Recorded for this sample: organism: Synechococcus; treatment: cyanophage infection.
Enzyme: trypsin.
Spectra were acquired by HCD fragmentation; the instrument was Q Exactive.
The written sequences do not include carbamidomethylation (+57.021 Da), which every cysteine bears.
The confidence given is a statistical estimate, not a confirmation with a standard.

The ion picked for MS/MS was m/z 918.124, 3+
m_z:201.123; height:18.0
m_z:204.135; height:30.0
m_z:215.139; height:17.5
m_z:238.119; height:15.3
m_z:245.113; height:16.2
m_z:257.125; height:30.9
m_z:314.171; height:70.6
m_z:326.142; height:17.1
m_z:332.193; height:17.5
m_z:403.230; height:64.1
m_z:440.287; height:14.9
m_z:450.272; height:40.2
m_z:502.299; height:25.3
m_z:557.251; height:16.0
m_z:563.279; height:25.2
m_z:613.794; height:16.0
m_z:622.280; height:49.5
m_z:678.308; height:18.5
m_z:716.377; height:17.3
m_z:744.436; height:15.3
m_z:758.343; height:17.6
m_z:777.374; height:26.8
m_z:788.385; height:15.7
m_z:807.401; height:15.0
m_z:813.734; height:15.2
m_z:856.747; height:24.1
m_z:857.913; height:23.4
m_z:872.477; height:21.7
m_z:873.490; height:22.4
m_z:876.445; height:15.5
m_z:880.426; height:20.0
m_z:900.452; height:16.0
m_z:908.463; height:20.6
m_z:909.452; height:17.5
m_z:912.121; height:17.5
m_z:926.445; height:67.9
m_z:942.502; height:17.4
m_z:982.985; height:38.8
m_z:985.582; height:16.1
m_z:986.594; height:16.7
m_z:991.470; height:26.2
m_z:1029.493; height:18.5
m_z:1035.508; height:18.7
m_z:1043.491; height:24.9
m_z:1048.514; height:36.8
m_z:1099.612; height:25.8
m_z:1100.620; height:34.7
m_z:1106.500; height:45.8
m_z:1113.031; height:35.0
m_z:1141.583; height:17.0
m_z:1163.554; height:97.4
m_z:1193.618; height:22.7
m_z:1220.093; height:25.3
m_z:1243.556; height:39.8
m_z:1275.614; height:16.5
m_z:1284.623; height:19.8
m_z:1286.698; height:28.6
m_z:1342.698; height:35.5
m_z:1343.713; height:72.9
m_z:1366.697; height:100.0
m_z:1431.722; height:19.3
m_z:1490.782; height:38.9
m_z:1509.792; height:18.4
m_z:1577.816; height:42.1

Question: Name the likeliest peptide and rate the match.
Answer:
1. LAEITEMIHTASLVHDDVVDEASTR, 0.99

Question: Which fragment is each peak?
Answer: 201.123 int SL, 215.139 int IT, 314.171 b3, 563.279 y5, 622.280 y11 2+, 678.308 y6, 777.374 y7, 788.385 b7, 807.401 y15 2+, 813.734 y22 3+, 856.747 y23 3+, 857.913 y16 2+, 876.445 y8, 880.426 y24 3+, 912.121 prec-H2O 3+, 926.445 y17 2+, 982.985 y18 2+, 991.470 y9, 1048.514 y19 2+, 1106.500 y10, 1113.031 y20 2+, 1163.554 y21 2+, 1220.093 y22 2+, 1243.556 y11, 1275.614 y23-H2O 2+, 1284.623 y23 2+, 1509.792 b14